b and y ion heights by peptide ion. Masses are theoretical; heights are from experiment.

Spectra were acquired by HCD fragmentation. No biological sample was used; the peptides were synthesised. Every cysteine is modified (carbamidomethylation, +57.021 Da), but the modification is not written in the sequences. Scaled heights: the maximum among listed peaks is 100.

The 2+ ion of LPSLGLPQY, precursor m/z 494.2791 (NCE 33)
m/z 182.08; height 100; ann y1 / m/z 211.14; height 10; ann b2 / m/z 298.18; height 14; ann b3 / m/z 407.19; height 40; ann y3 / m/z 468.28; height 64; ann b5
m/z 581.37; height 96; ann b6 / m/z 806.48; height 14; ann b8

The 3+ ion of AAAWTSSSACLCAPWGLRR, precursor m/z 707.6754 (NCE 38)
m/z 143.08; height 54; ann b2 / m/z 175.12; height 41; ann y1 / m/z 214.12; height 18; ann b3 / m/z 392.73; height 4; ann y6²⁺ / m/z 400.20; height 3; ann b4
m/z 428.25; height 3; ann y7²⁺ / m/z 501.25; height 2; ann b5 / m/z 508.27; height 3; ann y8²⁺ / m/z 564.81; height 8; ann y9²⁺ / m/z 644.82; height 12; ann y10²⁺
m/z 680.34; height 11; ann y11²⁺ / m/z 723.86; height 16; ann y12²⁺ / m/z 784.46; height 10; ann y6 / m/z 810.89; height 70; ann y14²⁺ / m/z 855.49; height 3; ann y7
m/z 861.41; height 100; ann y15²⁺ / m/z 954.45; height 32; ann y16²⁺ / m/z 989.97; height 12; ann y17²⁺ / m/z 1015.53; height 3; ann y8 / m/z 1128.61; height 3; ann y9

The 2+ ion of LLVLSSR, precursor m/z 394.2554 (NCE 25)
m/z 175.12; height 2; ann y1 / m/z 227.18; height 55; ann b2 / m/z 262.15; height 2; ann y2 / m/z 281.17; height 4; ann y5²⁺ / m/z 326.24; height 7; ann b3
m/z 349.18; height 22; ann y3 / m/z 462.27; height 46; ann y4 / m/z 561.34; height 100; ann y5 / m/z 674.42; height 11; ann y6

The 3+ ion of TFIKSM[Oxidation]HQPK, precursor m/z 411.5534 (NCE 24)
m/z 244.17; height 8; ann y2 / m/z 249.12; height 12; ann b2 / m/z 372.18; height 2; ann y6²⁺ / m/z 372.22; height 2; ann y3 / m/z 436.23; height 17; ann y7²⁺
m/z 492.77; height 100; ann y8²⁺ / m/z 495.25; height 2; ann b8²⁺ / m/z 509.28; height 2; ann y4 / m/z 566.30; height 33; ann y9²⁺ / m/z 743.35; height 10; ann y6
m/z 871.45; height 2; ann y7

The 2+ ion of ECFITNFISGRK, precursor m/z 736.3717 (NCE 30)
m/z 147.11; height 7; ann y1 / m/z 290.08; height 40; ann b2 / m/z 360.24; height 7; ann y3 / m/z 437.15; height 35; ann b3 / m/z 447.27; height 26; ann y4
m/z 461.76; height 7; ann y8²⁺ / m/z 550.23; height 2; ann b4 / m/z 560.35; height 19; ann y5 / m/z 591.84; height 16; ann y10²⁺ / m/z 671.85; height 12; ann y11²⁺
m/z 707.42; height 21; ann y6 / m/z 821.46; height 33; ann y7 / m/z 922.51; height 100; ann y8 / m/z 1035.59; height 37; ann y9 / m/z 1182.66; height 35; ann y10

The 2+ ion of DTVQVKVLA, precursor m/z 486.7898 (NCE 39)
m/z 203.14; height 41; ann y2 / m/z 217.08; height 100; ann b2 / m/z 302.21; height 7; ann y3 / m/z 316.15; height 25; ann b3 / m/z 430.30; height 51; ann y4
m/z 444.21; height 60; ann b4 / m/z 529.37; height 31; ann y5 / m/z 543.28; height 39; ann b5 / m/z 657.43; height 20; ann y6 / m/z 770.44; height 41; ann b7

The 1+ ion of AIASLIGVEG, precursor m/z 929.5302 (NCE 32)
m/z 185.13; height 30; ann b2 / m/z 256.17; height 25; ann b3 / m/z 343.20; height 100; ann b4 / m/z 456.28; height 92; ann b5 / m/z 569.37; height 18; ann b6
m/z 626.39; height 22; ann b7

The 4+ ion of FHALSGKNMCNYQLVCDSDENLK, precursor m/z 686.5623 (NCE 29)
m/z 147.11; height 23; ann y1 / m/z 260.20; height 7; ann y2 / m/z 285.13; height 29; ann b2 / m/z 356.17; height 17; ann b3 / m/z 374.24; height 10; ann y3
m/z 469.26; height 9; ann b4 / m/z 475.21; height 6; ann b12³⁺ / m/z 490.70; height 24; ann y8²⁺ / m/z 503.28; height 16; ann y4 / m/z 540.24; height 7; ann y9²⁺
m/z 556.29; height 8; ann b5 / m/z 573.76; height 8; ann b10²⁺ / m/z 618.31; height 15; ann y5 / m/z 630.78; height 34; ann b11²⁺ / m/z 705.34; height 36; ann y6
m/z 712.32; height 26; ann b12²⁺ / m/z 776.35; height 68; ann b13²⁺ / m/z 820.37; height 50; ann y7 / m/z 832.89; height 41; ann b14²⁺ / m/z 882.42; height 14; ann b15²⁺
m/z 980.40; height 100; ann y8 / m/z 986.49; height 9; ann b9 / m/z 1079.47; height 20; ann y9

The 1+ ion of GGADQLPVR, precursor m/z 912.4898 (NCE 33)
m/z 175.12; height 39; ann y1 / m/z 301.11; height 13; ann b4 / m/z 371.24; height 19; ann y3 / m/z 429.17; height 10; ann b5 / m/z 484.32; height 8; ann y4
m/z 542.26; height 11; ann b6 / m/z 612.38; height 100; ann y5

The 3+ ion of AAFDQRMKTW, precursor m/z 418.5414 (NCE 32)
m/z 143.08; height 58; ann b2 / m/z 205.10; height 100; ann y1 / m/z 306.14; height 84; ann y2 / m/z 361.19; height 4; ann y5²⁺ / m/z 425.22; height 74; ann y6²⁺
m/z 434.24; height 11; ann y3 / m/z 474.74; height 4; ann b8²⁺ / m/z 482.74; height 35; ann y7²⁺ / m/z 556.27; height 61; ann y8²⁺ / m/z 565.28; height 7; ann y4
m/z 591.79; height 23; ann y9²⁺ / m/z 721.38; height 14; ann y5 / m/z 849.44; height 49; ann y6 / m/z 964.47; height 56; ann y7 / m/z 1111.54; height 4; ann y8

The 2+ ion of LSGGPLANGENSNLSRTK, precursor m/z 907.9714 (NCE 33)
m/z 147.11; height 3; ann y1 / m/z 201.12; height 2; ann b2 / m/z 248.16; height 2; ann y2 / m/z 315.17; height 3; ann b4 / m/z 404.26; height 8; ann y3
m/z 412.22; height 20; ann b5 / m/z 491.29; height 27; ann y4 / m/z 525.30; height 9; ann b6 / m/z 596.34; height 12; ann b7 / m/z 604.38; height 9; ann y5
m/z 610.30; height 4; ann y11²⁺ / m/z 645.82; height 10; ann y12²⁺ / m/z 710.38; height 5; ann b8 / m/z 718.42; height 8; ann y6 / m/z 750.89; height 55; ann y14²⁺
m/z 779.40; height 33; ann y15²⁺ / m/z 805.45; height 14; ann y7 / m/z 807.91; height 42; ann y16²⁺ / m/z 851.43; height 37; ann y17²⁺ / m/z 919.50; height 30; ann y8
m/z 1010.49; height 2; ann b11 / m/z 1048.54; height 11; ann y9 / m/z 1105.56; height 61; ann y10 / m/z 1219.60; height 100; ann y11 / m/z 1290.64; height 59; ann y12
m/z 1403.72; height 8; ann y13 / m/z 1500.78; height 9; ann y14